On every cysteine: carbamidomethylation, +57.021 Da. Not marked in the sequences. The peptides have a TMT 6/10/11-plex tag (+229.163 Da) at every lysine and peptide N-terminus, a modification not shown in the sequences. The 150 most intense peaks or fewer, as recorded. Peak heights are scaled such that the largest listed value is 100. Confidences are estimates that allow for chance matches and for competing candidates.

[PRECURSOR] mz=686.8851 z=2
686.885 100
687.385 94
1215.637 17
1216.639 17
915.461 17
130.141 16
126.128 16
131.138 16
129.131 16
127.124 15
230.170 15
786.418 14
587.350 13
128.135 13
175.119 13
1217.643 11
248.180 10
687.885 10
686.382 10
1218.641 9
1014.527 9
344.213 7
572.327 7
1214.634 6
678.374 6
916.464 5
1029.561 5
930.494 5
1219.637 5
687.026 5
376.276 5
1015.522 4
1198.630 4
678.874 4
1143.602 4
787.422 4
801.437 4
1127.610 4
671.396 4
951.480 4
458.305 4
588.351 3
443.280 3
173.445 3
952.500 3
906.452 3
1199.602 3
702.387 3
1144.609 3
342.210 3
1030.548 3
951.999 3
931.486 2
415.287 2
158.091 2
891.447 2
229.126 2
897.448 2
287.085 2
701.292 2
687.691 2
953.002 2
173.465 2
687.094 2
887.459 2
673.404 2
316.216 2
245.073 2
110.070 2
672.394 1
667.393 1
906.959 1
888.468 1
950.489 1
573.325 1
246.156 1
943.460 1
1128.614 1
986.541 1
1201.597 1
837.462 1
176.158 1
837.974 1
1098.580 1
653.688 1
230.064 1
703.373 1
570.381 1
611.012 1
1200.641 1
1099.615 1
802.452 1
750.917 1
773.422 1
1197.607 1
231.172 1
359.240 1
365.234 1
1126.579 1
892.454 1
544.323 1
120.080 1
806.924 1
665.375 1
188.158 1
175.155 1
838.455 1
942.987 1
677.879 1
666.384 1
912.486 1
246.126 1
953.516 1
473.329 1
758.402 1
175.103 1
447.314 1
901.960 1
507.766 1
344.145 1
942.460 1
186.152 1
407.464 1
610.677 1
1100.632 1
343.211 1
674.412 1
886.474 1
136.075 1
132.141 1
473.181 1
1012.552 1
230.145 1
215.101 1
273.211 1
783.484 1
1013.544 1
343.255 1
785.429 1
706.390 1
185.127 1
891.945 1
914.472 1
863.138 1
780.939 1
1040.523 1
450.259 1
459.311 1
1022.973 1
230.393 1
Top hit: NVEVDEVLAR (prob. 0.99)
PTMs: only the fixed ones
Formula: C56[13C]4H102N15[15N]O20
Theoretical neutral mass: 1371.7561 Da
Backbone bonds with an ion: 9 of 9
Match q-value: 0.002
Observed mass: 1371.756 Da
Termini: one end was not made by the enzyme
Order not shown by the fragments: none
Matched peaks:
tag reporter 126.128
tag reporter 127.124
tag reporter 128.135
tag reporter 129.131
tag reporter 130.141
tag reporter 131.138
tag reporter isotope 132.141
y_1-NH3 158.091
y_1 175.119
int. LA 185.127
int. VD 215.101
y_2-NH3 229.126
intact tag 230.170
intact tag isotope 231.172
y_2 246.156
a_1 316.216
y_3-NH3 342.210
y_3-NH3 isotope 343.211
int. EVD 344.145
b_1 344.213
y_3 359.240
a_2 415.287
b_2 443.280
y_4 458.305
y_4 isotope 459.311
a_3 544.323
b_3 572.327
b_3 isotope 573.325
y_5 587.350
y_5 isotope 588.351
b_4 671.396
b_4 isotope 672.394
precursor-H2O 2+ 677.879
precursor-NH3 2+ 678.374
precursor-NH3 2+ isotope 678.874
precursor 2+ 686.885
precursor 2+ isotope 687.385
precursor 2+ 2nd isotope 687.885
y_6 702.387
b_5 786.418
b_5 isotope 787.422
y_7 801.437
b_6-H2O 897.448
y_8-H2O 912.486
b_6 915.461
b_6 isotope 916.464
y_8 930.494
b_7 1014.527
b_7 isotope 1015.522
y_9 1029.561
a_8 1099.615
b_8 1127.610
b_8 isotope 1128.614

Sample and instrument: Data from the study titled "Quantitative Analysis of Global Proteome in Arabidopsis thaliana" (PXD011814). The sample was sourced from Arabidopsis thaliana. The sample: material: seedling. enzyme=trypsin. Which instrument and fragmentation? Q Exactive and HCD.